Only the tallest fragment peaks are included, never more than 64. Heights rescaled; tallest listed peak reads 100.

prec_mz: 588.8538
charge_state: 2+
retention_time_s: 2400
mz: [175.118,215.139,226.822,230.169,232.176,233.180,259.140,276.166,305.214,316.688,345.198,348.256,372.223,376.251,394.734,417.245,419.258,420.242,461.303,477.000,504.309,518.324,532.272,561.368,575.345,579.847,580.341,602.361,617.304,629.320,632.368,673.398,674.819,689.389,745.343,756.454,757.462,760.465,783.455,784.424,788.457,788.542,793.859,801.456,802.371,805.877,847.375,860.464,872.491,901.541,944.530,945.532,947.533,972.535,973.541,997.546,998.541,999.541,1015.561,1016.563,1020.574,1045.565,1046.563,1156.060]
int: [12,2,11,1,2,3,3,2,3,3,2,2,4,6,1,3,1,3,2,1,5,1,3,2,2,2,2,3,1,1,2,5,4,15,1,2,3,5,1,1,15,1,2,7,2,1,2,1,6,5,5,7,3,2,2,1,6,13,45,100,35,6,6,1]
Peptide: [TMTpro]-AQAGGVLTR - 0.99
Modified residues: a TMTpro tag on the N-terminus | Error: -1.4 ppm | Matched intensity: 25% | Bond coverage: 8 of 8 | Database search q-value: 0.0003 | Observed mass: 1175.693 Da | Order not shown by the fragments: none
Assigned peaks:
ion	m/z
y1	175.118
y2-17	259.140
y2	276.166
intact tag	305.214
a1	348.256
y3-17	372.223
b1	376.251
b2	504.309
b3	575.345
p-18^2+	579.847
p-17^2+	580.341
y6	602.361
b4	632.368
y7	673.398
b5	689.389
a6	760.465
y8-17	784.424
b6	788.457
y8	801.456
b7	901.541

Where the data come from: The sample was digested using trypsin. MS used: Orbitrap Fusion Lumos.